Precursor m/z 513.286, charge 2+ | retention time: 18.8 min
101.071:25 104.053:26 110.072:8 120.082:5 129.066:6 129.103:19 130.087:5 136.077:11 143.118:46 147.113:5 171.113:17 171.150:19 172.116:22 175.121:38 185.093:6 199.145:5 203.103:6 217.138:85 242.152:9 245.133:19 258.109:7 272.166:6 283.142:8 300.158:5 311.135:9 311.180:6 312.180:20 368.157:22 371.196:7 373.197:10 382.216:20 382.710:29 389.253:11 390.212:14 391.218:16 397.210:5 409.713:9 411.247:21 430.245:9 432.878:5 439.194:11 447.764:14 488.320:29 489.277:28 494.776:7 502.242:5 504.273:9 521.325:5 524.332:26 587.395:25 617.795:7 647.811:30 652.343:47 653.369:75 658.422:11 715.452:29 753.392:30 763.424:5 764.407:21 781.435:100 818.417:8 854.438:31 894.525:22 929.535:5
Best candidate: MLQELVHR
Confidence in the match: 0.99
Theoretical neutral mass: 1024.5488 Da; Bonds covered: 7 of 7; Observed mass: 1024.557 Da; Specificity: one end was not made by the enzyme; Order not fixed by the main ion series: none
Ion assignments: 175.121 y1, 312.180 y2, 411.247 y3, 524.332 y4, 653.369 y5, 781.435 y6, 391.218 y6^2, 894.525 y7, 447.764 y7^2, 245.133 b2, 373.197 b3, 502.242 b4, 763.424 y6-H2O, 764.407 y6-NH3, 382.216 y6-H2O^2, 382.710 y6-NH3^2, 217.138 a2, 504.273 p-H2O^2, 242.152 internal LQ, 258.109 internal QE, 371.196 internal LQE, 101.071 Imm-Q, 104.053 Imm-M, 110.072 Imm-H

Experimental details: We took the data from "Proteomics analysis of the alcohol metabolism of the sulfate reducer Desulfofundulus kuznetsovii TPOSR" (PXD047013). The sample was prepared from Desulfofundulus sp. TPOSR. Recorded for this sample: strain: TPOSR (DSM 110707); genome: GCF_011393055.1; material: cells; treatment: lactate (20 mM) as electron donor; time: mid-exponential phase. Protease for the digest: trypsin. The fragmentation method was HCD, and the measurements were made on Orbitrap Exploris 480.